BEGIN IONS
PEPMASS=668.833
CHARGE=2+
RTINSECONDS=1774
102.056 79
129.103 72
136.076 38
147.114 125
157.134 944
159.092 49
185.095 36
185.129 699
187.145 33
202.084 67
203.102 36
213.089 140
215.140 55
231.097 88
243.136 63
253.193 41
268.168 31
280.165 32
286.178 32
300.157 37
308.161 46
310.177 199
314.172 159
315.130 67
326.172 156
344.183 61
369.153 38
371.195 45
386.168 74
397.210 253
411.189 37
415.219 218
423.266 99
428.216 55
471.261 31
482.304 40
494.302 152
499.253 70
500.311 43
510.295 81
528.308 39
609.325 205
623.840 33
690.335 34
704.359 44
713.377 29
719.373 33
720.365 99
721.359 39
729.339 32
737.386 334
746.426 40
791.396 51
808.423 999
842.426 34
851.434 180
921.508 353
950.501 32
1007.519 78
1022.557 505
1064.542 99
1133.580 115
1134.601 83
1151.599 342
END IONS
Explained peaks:
y6: 704.359
y7 +F: 851.434
y8 +V: 950.501
y9 +G: 1007.519
y10 +G: 1064.542
b3 +SGG: 202.084
b6-H2O: 369.153
immonium E: 102.056
Best hit: SGGAGGVFADLETR [90%]
Explained intensity: 7%
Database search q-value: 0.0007
Species: Nitratidesulfovibrio vulgaris
Likely co-fragmented peptide: ALETLAQDALYK (2+), giving y1 147.114, b2 185.129, y2 310.177, b3 314.172, b4 415.219, y4 494.302, b5 528.308, y5 609.325, y6 737.386, y7 808.423, b8 842.426, y8 921.508, y9 1022.557, y10 1151.599

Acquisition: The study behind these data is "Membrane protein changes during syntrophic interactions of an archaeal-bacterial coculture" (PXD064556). Species listed for the study: Nitratidesulfovibrio vulgaris str. Hildenborough and Methanococcus maripaludis S2. The sample: material: whole cells; medium: CCMA medium, anaerobic, 37 °C; time: stationary phase. The peptides result from digestion with trypsin. Spectra were recorded on Orbitrap Exploris 480 using HCD fragmentation.